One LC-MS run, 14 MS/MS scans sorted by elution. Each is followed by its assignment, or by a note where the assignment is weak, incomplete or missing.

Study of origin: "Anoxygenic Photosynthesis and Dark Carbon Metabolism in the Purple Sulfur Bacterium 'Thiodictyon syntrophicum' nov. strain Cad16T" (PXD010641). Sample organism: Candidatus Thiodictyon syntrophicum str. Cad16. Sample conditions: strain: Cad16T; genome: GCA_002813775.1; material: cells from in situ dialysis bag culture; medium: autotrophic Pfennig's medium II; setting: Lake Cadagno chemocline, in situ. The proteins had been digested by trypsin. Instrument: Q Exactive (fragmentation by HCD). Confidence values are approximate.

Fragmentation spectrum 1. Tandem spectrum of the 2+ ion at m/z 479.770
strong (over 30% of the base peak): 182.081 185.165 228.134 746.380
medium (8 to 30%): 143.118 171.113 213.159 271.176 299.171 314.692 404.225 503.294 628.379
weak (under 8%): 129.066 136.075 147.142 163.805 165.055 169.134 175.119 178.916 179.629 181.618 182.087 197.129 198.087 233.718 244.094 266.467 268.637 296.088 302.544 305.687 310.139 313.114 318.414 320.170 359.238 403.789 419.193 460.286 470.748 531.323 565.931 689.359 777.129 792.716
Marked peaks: y1 +R at 175.119, y4 +AGT at 404.225, y5 +V at 503.294, y7 +GE at 689.359, y8 +G at 746.380, b2 +VI at 213.159, a2 at 185.165, internal AG at 129.066, internal IG-CO at 143.118, internal IG at 171.113, internal IGG at 228.134, internal GGE at 244.094
Possible peptides: {"VIGGEVAGTR": "very likely"}
Elemental formula: C40H71N13O14
Explained intensity: 58%
Protein match: Electron transfer flavoprotein subunit alpha (THSYN_13020, A0A2K8U9R0)
Observed mass: 957.525 Da

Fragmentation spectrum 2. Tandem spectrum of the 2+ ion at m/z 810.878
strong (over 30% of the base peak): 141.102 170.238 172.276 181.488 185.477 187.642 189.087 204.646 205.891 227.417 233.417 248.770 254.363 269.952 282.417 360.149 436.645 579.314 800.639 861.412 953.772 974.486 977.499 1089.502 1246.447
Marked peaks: y8 at 861.412, y9 +L at 974.486, y10 +D at 1089.502, b2 +TS at 189.087
Possible peptides: {"TSSQQDLDTAQAAER": "very likely"}
Elemental formula: C63H105N21O29
Explained intensity: 23%
Protein match: Efflux transporter periplasmic adaptor subunit (THSYN_32315, A0A2K8UJ74)
Observed mass: 1619.741 Da

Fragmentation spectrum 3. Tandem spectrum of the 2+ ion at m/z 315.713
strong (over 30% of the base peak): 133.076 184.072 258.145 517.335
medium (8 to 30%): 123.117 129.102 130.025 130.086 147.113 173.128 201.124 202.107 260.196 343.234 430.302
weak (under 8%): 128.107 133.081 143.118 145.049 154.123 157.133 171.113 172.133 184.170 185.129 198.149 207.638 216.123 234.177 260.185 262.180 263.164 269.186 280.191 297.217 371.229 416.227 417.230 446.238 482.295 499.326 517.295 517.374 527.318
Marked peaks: nothing assigned
Possible peptides: not identified
Observed mass: 629.411 Da

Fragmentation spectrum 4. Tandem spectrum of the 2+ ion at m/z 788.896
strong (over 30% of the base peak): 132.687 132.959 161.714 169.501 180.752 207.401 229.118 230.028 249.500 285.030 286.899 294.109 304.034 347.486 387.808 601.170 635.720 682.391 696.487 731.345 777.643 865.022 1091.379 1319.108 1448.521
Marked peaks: nothing assigned
Possible peptides: no peptide assigned
Observed mass: 1575.777 Da

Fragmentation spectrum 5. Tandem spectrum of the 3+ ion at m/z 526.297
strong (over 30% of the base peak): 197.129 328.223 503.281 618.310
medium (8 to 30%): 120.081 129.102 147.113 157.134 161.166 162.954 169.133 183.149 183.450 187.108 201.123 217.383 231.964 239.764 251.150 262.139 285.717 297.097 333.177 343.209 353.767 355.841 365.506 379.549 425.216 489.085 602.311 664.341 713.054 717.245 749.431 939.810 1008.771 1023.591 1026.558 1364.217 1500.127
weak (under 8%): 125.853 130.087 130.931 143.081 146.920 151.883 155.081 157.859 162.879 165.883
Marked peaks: y1 +K at 147.113, y2 +D at 262.139, y3 +A at 333.177, y5 +GL at 503.281, y6 +D at 618.310, b7 at 749.431, y1-H2O at 129.102, y1-NH3 at 130.087
Possible peptides: {"LQLHTVGPLDGLADK": "very likely"}
Elemental formula: C70H117N19O22
Explained intensity: 25%
Protein match: Alpha-1,4 glucan phosphorylase (THSYN_21245, A0A2K8UCI9)
Observed mass: 1575.869 Da

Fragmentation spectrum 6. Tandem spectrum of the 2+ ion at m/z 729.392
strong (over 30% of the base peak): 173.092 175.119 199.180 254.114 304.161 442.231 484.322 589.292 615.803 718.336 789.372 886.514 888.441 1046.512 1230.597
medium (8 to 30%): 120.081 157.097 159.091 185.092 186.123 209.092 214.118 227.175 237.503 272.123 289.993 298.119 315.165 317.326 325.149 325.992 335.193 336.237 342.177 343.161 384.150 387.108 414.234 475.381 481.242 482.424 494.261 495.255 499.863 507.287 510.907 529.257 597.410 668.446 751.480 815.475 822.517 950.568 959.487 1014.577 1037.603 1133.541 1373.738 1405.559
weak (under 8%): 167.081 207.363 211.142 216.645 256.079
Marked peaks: y1 +R at 175.119, y4 +PLV at 484.322, y5 +L at 597.410, y6 +A at 668.446, y7 +M[Oxidation] at 815.475, y8 +A at 886.514, y10 +GA at 1014.577, y7-CH4SO at 751.480, y8-CH4SO at 822.517, y11-CH4SO at 1037.603
Possible peptides: {"LGEGSGAAM[Oxidation]ALPLVR": "very likely"}
Elemental formula: C62H108N18O20S
Explained intensity: 20%
Protein match: Nicotinate-nucleotide--dimethylbenzimidazole phosphoribosyltransferase (cobT, A0A2K8U8N6)
Observed mass: 1456.769 Da
Probable second peptide in the scan: LLPSSAVAEAVDER/2 at m/z 728.89, with b2 at 227.175, y2 at 304.161, y5 at 589.292, y6 at 718.336, y7 at 789.372, y8 at 888.441, y10 at 1046.512, y11 at 1133.541, y12 at 1230.597

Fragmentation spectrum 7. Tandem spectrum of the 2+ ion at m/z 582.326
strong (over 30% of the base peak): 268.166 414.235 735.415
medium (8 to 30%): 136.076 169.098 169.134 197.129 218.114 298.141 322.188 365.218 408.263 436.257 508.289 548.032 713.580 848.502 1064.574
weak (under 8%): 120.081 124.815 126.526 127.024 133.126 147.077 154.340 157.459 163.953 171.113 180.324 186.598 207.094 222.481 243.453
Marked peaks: y4 at 508.289, y6 +NL at 735.415, y7 +I at 848.502, y9 +SE at 1064.574, b2-H2O at 169.098, b3-H2O at 298.141, imm. Y at 136.076
Possible peptides: {"VSEINLGLYR": "very likely"}
Elemental formula: C52H86N14O16
Explained intensity: 30%
Protein match: 3-hydroxyalkanoate synthetase (THSYN_06200, A0A2K8UGJ1)
Observed mass: 1162.637 Da

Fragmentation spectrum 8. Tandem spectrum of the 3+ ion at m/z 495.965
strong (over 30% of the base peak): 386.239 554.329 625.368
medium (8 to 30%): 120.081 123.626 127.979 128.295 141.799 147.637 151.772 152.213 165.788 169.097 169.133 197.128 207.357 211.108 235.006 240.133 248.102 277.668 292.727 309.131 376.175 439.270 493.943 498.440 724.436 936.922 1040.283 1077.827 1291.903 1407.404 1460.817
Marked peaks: nothing assigned
Possible peptides: not identified
Observed mass: 1484.873 Da

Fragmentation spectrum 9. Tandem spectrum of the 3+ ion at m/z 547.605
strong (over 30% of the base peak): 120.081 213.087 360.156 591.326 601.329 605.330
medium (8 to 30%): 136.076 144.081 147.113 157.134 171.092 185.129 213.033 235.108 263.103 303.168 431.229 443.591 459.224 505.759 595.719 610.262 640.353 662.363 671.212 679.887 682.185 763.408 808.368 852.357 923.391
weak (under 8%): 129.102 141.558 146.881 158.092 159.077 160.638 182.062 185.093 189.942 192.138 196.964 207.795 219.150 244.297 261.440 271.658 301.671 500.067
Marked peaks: y1 +K at 147.113, y5 at 605.330, y5²⁺ at 303.168, b7 at 852.357, b8 +A at 923.391, y1-H2O at 129.102, internal AL-CO at 157.134, internal PD-CO at 185.093, internal AL at 185.129, internal PD at 213.087, internal DF-CO at 235.108, internal DF at 263.103, internal PDF at 360.156, internal PDFV at 459.224, imm. F at 120.081, imm. Y at 136.076
Possible peptides: {"YSHSYVDALPDFVK": "toss-up"}
Observed mass: 1639.793 Da

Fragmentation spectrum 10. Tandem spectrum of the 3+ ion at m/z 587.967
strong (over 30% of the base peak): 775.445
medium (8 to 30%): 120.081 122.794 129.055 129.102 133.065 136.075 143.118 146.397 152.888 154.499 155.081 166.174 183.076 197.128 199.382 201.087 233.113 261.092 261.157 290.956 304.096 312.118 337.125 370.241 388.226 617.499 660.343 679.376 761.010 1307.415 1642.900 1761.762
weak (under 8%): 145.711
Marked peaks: y6 at 775.445, y6²⁺ at 388.226, y12²⁺ at 660.343, b2 +EA at 201.087, y1-H2O at 129.102, b2-H2O at 183.076, b3-H2O at 312.118, internal MGD at 304.096, imm. F at 120.081
Possible peptides: {"EAEIAAMGDVPDFIRK": "toss-up"}
Observed mass: 1760.879 Da

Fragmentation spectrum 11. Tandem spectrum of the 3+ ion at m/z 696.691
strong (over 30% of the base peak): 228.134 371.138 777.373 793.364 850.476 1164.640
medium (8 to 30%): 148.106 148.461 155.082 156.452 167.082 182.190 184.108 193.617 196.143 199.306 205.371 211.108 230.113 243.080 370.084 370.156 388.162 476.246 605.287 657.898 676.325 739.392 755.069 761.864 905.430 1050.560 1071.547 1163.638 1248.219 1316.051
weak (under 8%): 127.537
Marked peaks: y4 at 476.246, y5 +E at 605.287, y6 +A at 676.325, y7 +T at 777.373, y8 +Q at 905.430, y4-NH3²⁺ at 230.113, b7-H2O at 739.392
Possible peptides: {"ETALTQLQGQLQTAEATER": "very likely"}
Elemental formula: C86H146N26O34
Explained intensity: 21%
Protein match: Uncharacterized protein (THSYN_22180, A0A2K8UCR7)
Observed mass: 2087.051 Da

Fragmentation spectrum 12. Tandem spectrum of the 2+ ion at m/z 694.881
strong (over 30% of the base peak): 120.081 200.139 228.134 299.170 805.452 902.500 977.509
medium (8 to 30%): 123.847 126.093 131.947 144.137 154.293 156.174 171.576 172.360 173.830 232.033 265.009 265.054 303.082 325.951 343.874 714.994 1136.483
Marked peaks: y7 at 805.452, y9 +GD at 977.509, b2 +NL at 228.134, b3 +A at 299.170, a2 at 200.139, imm. F at 120.081
Possible peptides: {"NLALGDLPSVSFR": "likely"}
Observed mass: 1387.747 Da

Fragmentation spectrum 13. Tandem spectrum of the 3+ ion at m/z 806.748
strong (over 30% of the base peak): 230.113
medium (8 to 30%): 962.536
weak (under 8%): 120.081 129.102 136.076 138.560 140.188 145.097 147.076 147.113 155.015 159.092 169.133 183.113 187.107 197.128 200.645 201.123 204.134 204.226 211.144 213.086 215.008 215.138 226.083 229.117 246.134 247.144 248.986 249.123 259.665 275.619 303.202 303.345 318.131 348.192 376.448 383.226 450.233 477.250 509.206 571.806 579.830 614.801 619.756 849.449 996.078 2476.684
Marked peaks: y1 +K at 147.113, y2 +G at 204.134, y3 +V at 303.202, y8 at 849.449, y9 +L at 962.536, y11²⁺ +PV at 579.830, b2 +ID at 229.117, y1-H2O at 129.102, y2-NH3 at 187.107, a2 at 201.123
Possible peptides: {"IDITGATDVMNEPVLSNLTMVGK": "very likely"}
Elemental formula: C103H176N26O36S2
Explained intensity: 18%
Protein match: Pyruvate-binding protein (THSYN_30795, A0A2K8UI93)
Observed mass: 2417.222 Da

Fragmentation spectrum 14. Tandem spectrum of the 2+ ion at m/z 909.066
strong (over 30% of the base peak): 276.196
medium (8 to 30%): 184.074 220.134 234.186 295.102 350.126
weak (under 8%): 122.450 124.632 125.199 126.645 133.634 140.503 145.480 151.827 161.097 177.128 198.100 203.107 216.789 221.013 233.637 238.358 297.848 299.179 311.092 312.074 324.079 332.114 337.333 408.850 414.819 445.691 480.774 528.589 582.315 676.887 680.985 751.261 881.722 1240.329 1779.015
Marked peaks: nothing assigned
Possible peptides: unidentified
Observed mass: 1816.117 Da